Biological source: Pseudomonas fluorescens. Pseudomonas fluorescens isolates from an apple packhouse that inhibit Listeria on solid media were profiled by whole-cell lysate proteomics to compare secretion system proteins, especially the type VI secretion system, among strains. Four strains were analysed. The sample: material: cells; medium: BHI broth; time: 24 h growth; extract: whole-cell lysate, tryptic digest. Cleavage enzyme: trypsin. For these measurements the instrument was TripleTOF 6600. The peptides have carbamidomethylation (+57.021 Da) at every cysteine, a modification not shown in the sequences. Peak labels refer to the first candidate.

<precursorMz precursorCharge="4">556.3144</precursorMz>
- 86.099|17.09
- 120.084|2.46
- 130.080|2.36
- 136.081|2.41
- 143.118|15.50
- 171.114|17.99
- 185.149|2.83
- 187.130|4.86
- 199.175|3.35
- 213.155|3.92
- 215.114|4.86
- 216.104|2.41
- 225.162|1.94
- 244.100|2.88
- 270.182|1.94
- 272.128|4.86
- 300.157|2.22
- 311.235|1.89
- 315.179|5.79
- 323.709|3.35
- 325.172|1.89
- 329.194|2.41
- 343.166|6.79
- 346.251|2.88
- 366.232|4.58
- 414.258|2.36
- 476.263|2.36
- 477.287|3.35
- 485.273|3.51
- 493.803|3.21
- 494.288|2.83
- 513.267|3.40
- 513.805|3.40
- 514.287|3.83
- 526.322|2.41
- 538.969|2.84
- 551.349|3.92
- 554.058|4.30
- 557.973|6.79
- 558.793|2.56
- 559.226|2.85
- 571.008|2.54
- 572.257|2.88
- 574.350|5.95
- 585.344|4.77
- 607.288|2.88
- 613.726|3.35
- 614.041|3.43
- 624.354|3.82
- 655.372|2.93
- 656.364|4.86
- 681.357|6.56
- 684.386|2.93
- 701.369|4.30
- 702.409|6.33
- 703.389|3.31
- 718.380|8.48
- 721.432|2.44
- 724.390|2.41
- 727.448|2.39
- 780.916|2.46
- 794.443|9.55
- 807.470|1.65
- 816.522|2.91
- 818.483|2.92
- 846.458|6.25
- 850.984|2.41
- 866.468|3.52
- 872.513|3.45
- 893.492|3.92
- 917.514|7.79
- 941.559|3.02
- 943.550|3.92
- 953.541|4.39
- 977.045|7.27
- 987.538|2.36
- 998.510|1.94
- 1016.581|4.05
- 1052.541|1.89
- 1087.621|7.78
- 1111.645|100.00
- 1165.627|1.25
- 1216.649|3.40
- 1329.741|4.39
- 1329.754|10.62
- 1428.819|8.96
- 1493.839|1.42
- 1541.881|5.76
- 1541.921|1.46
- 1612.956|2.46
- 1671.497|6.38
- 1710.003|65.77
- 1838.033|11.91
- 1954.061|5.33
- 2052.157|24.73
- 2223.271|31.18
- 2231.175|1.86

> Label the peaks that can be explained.
- y3, 346.251
- y7, 718.380
- y8, 846.458
- y9, 917.514
- y10, 1016.581
- y11, 1087.621
- y12, 1216.649
- y13, 1329.741
- y14, 1428.819
- y15, 1541.881
- y16, 1612.956
- y17, 1710.003
- y19, 1838.033
- y20++, 977.045
- y21, 2052.157
- b2, 171.114
- b3, 270.182
- b6, 513.267
- b8, 681.357
- b9, 794.443
- b10, 893.492
- y6-H2O, 585.344
- y13-H2O++, 656.364
- a2, 143.118
- a6, 485.273
- internal VDG, 272.128
- internal EAV, 300.157
- internal VDGA, 343.166
- imm. L/I, 86.099

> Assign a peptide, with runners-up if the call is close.
AVVDGAPALVLEAVAKDAADKAK - confident